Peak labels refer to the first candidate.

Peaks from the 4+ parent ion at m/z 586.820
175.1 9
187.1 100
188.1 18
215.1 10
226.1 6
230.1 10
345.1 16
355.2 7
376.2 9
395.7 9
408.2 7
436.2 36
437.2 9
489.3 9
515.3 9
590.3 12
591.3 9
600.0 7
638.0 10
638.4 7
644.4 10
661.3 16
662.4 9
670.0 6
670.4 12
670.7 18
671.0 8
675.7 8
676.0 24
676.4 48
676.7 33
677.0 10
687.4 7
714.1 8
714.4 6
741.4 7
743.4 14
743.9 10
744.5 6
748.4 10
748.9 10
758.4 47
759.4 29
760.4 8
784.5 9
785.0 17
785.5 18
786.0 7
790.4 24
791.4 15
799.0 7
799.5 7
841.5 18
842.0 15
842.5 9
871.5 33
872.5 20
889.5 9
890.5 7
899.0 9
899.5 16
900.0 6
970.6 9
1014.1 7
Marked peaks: none
Candidates: no confident match
Precursor neutral mass: 2343.251 Da

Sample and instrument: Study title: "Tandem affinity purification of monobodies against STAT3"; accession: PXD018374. This one is from Homo sapiens. TAP elution with HCl, SDS-PAGE, 4 gel slices per lane, in-gel trypsin digestion, StageTip desalting, Dionex nanoUPLC C18 coupled to Q Exactive, data-dependent HCD acquisition. Acquisition was done on Q Exactive. Fragment masses are of low resolution, good to about 0.5 m/z.